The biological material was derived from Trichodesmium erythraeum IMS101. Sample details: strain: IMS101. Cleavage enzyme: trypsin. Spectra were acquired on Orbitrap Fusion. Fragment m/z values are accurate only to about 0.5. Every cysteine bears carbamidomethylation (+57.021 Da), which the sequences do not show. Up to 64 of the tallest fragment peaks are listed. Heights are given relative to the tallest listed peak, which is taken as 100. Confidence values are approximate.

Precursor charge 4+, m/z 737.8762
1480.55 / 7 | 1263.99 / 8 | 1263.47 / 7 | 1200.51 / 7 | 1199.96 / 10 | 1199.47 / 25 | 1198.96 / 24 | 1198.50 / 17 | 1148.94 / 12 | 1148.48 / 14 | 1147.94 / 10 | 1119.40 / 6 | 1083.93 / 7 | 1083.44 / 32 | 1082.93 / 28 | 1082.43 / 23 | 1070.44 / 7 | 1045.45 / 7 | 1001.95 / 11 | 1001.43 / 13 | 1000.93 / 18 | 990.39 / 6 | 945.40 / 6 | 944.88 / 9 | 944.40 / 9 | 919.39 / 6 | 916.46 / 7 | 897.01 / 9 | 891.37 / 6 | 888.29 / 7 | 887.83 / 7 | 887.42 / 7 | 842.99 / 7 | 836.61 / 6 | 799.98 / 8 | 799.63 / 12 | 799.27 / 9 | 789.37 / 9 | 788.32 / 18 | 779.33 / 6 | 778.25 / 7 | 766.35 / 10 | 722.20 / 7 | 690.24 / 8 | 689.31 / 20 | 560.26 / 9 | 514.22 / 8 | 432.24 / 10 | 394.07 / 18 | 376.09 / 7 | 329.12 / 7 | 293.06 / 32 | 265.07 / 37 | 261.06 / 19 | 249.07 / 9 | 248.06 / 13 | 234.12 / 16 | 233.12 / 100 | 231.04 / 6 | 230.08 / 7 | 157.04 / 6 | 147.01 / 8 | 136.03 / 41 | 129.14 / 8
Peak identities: 136.03: Y immonium; 147.01: y_1; 230.08: y_2-H2O; 233.12: a_2; 248.06: y_2; 261.06: b_2; 432.24: y_4; 560.26: y_5; 689.31: y_6; 690.24: y_6 iso1; 722.20: y_18 3+; 788.32: y_7; 789.37: y_7 iso1; 799.63: y_20 3+; 897.01: y_22 3+; 916.46: y_8; 944.40: y_16 2+; 1000.93: y_17 2+; 1045.45: y_9; 1082.93: y_18 2+; 1148.48: y_19 2+; 1198.96: y_20 2+
Peptide candidates:
- FIYETMYILRPDMTEEKVEQAITK - 0.99
Formula: C133H210N30O41S2; Calculated monoisotopic mass: 2947.4711 Da; Intensity explained: 46%; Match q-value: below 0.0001; From protein: Small ribosomal subunit protein bS6 (rpsF, Q10XV0); Residues: 4-27; Observed mass: 2947.476 Da